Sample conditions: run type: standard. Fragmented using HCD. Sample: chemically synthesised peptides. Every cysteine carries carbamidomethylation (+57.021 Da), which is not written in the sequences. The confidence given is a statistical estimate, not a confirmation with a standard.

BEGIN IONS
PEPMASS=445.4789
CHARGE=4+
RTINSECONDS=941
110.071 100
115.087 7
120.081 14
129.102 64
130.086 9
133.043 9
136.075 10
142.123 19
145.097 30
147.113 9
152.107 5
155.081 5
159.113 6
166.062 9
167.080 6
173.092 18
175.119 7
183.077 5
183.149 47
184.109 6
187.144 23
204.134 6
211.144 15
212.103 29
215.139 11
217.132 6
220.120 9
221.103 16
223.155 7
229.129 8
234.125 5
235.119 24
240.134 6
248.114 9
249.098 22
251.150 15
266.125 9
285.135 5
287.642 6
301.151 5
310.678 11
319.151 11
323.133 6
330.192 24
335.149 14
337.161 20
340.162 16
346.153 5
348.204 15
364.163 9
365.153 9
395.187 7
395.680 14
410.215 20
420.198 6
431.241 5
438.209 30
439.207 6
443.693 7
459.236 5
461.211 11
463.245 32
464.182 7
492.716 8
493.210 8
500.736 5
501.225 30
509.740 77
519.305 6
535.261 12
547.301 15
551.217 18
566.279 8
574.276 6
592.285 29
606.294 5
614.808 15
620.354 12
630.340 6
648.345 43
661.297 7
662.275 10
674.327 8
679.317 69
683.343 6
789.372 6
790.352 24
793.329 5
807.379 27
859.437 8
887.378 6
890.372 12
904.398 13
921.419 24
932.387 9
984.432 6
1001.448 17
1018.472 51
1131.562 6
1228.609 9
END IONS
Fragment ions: 147.113 (y1 +K), 463.245 (y3 +CR), 592.285 (y4 +E), 679.317 (y5 +S), 340.162 (y5^2+), 807.379 (y6 +Q), 921.419 (y7 +N), 461.211 (y7^2+), 1018.472 (y8 +P), 509.740 (y8^2+), 1131.562 (y9 +L), 566.279 (y9^2+), 1228.609 (y10 +P), 614.808 (y10^2+), 410.215 (y10^3+), 683.343 (y11^2+ +H), 215.139 (b2 +IT), 648.345 (b6), 129.102 (y1-18), 130.086 (y1-17), 574.276 (y4-18), 287.642 (y4-18^2+), 661.297 (y5-18), 789.372 (y6-18), 790.352 (y6-17), 395.187 (y6-18^2+), 395.680 (y6-17^2+), 904.398 (y7-17), 1001.448 (y8-17), 500.736 (y8-18^2+), 501.225 (y8-17^2+), 606.294 (y10-17^2+), 674.327 (y11-18^2+), 630.340 (b6-18), 187.144 (a2), 620.354 (a6), 145.097 (internal-TA-28), 155.081 (internal-TA-18), 173.092 (internal-TA), 183.149 (internal-PL-28), 184.109 (internal-PN-28), 211.144 (internal-PL), 212.103 (internal-PN), 235.119 (internal-HP), 266.125 (internal-QH), 301.151 (internal-TAQ), 337.161 (internal-AQH), 348.204 (internal-HPL), 438.209 (internal-TAQH), 110.071 (H immonium), 133.043 (C(cam) immonium)
Interpretation: ITAQHPLPNQSECRK (confidence 0.99)
Modifications: only the fixed ones
Formula: C74H123N25O24S
Monoisotopic mass: 1777.8894 Da
Error: -1.6 ppm
Bond coverage: 11 of 14